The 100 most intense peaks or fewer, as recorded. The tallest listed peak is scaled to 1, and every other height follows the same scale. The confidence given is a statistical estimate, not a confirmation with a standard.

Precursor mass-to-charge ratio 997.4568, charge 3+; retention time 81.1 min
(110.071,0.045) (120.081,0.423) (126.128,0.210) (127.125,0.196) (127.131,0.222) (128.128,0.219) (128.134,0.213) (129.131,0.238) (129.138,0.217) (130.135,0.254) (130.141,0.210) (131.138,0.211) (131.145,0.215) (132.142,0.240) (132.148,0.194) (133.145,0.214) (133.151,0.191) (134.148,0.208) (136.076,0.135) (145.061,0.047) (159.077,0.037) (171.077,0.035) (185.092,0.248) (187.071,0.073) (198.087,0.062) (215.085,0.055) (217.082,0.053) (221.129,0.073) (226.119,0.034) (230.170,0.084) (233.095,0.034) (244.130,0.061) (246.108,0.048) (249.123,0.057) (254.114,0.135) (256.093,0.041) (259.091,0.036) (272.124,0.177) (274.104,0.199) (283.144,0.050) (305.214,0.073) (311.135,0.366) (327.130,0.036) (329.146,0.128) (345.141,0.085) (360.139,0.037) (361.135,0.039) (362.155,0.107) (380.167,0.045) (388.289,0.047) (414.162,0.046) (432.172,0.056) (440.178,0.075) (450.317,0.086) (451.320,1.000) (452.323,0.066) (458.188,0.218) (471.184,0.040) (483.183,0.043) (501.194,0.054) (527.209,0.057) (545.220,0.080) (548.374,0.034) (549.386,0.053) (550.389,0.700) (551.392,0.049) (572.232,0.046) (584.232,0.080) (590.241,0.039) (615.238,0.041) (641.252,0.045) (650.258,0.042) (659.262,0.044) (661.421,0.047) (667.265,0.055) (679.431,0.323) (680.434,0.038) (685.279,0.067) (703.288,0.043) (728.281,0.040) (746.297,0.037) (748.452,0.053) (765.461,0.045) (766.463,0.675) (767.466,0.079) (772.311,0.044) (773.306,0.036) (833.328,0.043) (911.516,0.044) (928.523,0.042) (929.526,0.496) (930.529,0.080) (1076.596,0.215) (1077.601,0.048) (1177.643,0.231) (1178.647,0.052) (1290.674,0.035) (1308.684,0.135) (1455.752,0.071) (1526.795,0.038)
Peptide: (+42.01)-AASGESGTSGGGGSTEEAFMTFYSEVK(+304.21) [firm]
Molecular formula: C121[13C]7H193N29[15N]2O49S
Precursor error: +0.9 ppm
Matched intensity: 89%
Backbone bonds with an ion: 16 of 26
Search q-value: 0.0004
Protein: DnaJ homolog subfamily C member 8 (DNAJC8, O75937)
Organism: Homo sapiens
Residues the ladder does not order: A1-A2, G7-T8, S9-E17
Marked peaks:
- F immonium, 120.081
- reporter, 126.128
- reporter, 127.125
- reporter, 127.131
- reporter, 128.128
- reporter, 128.134
- reporter, 129.131
- reporter, 129.138
- reporter, 130.135
- reporter, 130.141
- reporter, 131.138
- reporter, 131.145
- reporter, 132.142
- reporter, 132.148
- reporter, 133.145
- reporter, 133.151
- reporter, 134.148
- Y immonium, 136.076
- internal SG, 145.061
- internal AS, 159.077
- b2, 185.092
- internal GE, 187.071
- internal MT-H2O, 215.085
- internal ES, 217.082
- internal TF-CO, 221.129
- internal MT, 233.095
- a3, 244.130
- internal SGT, 246.108
- internal TF, 249.123
- b3-H2O, 254.114
- internal SGE-H2O, 256.093
- internal EE, 259.091
- b3, 272.124
- internal SGE, 274.104
- tag ion, 305.214
- b4-H2O, 311.135
- b4, 329.146
- internal ASGE, 345.141
- internal TEE, 360.139
- internal SGES, 361.135
- internal FMT-H2O, 362.155
- internal FMT, 380.167
- b5-H2O, 440.178
- y1, 451.320
- y1 M+1, 452.323
- b5, 458.188
- b6-H2O, 527.209
- b6, 545.220
- y2, 550.389
- y2 M+1, 551.392
- b7-H2O, 584.232
- y3-H2O, 661.421
- y3, 679.431
- y3 M+1, 680.434
- b8-H2O, 685.279
- b8, 703.288
- y4-H2O, 748.452
- y4, 766.463
- y4 M+1, 767.466
- b9-H2O, 772.311
- y5-H2O, 911.516
- y5, 929.526
- y5 M+1, 930.529
- y6, 1076.596
- y6 M+1, 1077.601
- y7, 1177.643
- y7 M+1, 1178.647
- y8-H2O, 1290.674
- y8, 1308.684
- y9, 1455.752
- y10, 1526.795

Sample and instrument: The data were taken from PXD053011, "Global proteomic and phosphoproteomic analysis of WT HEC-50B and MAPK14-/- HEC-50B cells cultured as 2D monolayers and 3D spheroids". The sample analysed here came from Homo sapiens. The sample: strain: HEC-50B; material: cells; time: 12 days culture; extract: phosphopeptides (Fe-NTA enrichment); mixed conditions: wild type and MAPK14 knockout, 2D monolayer and 3D spheroid; fraction: 2. The digest was prepared with trypsin. MS/MS on Orbitrap Exploris 480, fragmentation by HCD.